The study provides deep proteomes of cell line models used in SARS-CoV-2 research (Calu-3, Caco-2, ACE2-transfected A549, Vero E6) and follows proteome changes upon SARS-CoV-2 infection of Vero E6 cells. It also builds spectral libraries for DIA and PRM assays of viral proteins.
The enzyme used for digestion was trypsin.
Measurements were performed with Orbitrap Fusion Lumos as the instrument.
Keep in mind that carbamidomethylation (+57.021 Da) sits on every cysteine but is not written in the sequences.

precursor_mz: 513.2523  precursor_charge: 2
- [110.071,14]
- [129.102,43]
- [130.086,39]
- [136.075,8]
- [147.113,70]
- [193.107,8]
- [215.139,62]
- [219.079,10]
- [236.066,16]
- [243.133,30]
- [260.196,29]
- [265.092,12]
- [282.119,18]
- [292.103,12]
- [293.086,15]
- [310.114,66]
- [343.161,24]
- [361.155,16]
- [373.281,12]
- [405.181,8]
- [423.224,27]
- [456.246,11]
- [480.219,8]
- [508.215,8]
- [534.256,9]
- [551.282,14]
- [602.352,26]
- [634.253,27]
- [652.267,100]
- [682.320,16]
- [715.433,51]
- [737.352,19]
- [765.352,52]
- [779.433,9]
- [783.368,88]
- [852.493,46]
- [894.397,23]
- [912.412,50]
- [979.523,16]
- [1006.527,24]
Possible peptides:
1. IETMQFEK, probability 0.99
Chemical formula: C45H72N10O15S
Monoisotopic mass: 1024.4899 Da
Mass error: +0.1 ppm
Matched intensity: 47%
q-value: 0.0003
Order taken from the database: F6-E7
Peaks accounted for:
783.37	y6
147.11	y1
215.14	a2
765.35	y6-18
912.41	y7
129.10	y1-18
130.09	y1-17
243.13	b2
423.22	y3
894.40	y7-18
682.32	y5
361.16	TMQ internal
551.28	y4
534.26	y4-17